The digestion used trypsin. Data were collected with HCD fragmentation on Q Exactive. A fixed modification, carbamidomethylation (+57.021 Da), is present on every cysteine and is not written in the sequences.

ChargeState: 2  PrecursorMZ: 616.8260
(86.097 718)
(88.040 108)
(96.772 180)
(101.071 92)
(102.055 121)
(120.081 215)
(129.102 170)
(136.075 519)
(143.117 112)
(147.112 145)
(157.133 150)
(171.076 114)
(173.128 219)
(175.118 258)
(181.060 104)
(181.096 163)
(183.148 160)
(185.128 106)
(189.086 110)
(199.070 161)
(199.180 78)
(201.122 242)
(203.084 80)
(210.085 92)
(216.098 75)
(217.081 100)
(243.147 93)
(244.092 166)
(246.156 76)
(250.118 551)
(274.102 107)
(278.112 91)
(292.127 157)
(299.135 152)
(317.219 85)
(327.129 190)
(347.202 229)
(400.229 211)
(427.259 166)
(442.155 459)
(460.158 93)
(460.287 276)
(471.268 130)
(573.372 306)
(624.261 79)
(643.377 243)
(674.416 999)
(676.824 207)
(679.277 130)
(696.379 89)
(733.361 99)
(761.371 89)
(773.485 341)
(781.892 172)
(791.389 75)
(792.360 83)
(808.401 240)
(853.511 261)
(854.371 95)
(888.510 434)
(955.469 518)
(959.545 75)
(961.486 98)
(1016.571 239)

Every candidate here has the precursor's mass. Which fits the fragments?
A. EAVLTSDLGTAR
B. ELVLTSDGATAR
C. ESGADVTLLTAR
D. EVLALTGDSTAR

C fits best.

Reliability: very high
Marked peaks:
674.416,y6
86.097,imm. L/I
442.155,b5-H2O
888.510,y8
773.485,y7
573.372,y5
460.287,y4
175.118,y1
201.122,int VT
1016.571,y10
347.202,y3
173.128,int VT-CO
327.129,b4-H2O
244.092,int GAD
199.070,b2-H2O
471.268,y9-H2O++
102.055,a1
189.086,a2
88.040,imm. D
274.102,b3
217.081,b2
246.156,y2
959.545,y9
216.098,int SGA